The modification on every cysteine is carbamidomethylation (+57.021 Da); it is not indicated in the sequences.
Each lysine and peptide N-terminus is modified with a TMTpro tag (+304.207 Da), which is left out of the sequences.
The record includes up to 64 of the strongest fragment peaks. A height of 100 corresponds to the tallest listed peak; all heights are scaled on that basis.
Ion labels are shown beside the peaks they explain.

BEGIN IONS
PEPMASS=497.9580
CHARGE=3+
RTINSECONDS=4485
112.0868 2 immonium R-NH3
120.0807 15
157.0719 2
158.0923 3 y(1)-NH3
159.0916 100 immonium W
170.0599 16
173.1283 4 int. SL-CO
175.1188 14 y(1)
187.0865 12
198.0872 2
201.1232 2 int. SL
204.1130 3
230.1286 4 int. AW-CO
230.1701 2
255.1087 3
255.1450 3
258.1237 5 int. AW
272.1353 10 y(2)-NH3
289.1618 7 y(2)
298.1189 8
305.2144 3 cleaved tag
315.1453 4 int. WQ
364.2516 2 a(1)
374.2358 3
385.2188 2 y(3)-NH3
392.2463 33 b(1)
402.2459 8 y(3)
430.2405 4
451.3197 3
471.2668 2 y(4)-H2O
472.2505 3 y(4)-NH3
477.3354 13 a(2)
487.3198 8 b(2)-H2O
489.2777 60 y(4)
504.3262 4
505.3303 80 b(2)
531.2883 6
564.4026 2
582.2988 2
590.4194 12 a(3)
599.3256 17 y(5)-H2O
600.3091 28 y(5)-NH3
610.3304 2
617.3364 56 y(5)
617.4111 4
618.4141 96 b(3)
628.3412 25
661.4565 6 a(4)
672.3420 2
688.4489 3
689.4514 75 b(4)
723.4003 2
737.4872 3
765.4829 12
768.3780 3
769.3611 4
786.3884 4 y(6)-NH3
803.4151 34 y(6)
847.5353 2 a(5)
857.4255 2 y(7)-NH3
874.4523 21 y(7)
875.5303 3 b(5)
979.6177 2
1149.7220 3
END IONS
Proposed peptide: SLLAWQSLNR
Reliability: 0.99
Calculated mass: 1490.8530 Da; Mass error: -0.6 ppm; Matched intensity: 82%; Bond coverage: 9 of 9; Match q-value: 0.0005; Observed mass: 1490.852 Da; Order not shown by the fragments: none

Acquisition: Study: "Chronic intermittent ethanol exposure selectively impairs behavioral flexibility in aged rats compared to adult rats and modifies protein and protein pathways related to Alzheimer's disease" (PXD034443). The specimen is from Rattus norvegicus. Recorded for this sample: material: hippocampus; time: young adult (8 weeks old at start); tmt mix: ethanol gavage and water gavage rats; fraction: 19. Digestion was done with trypsin. Acquisition instrument: Q Exactive HF.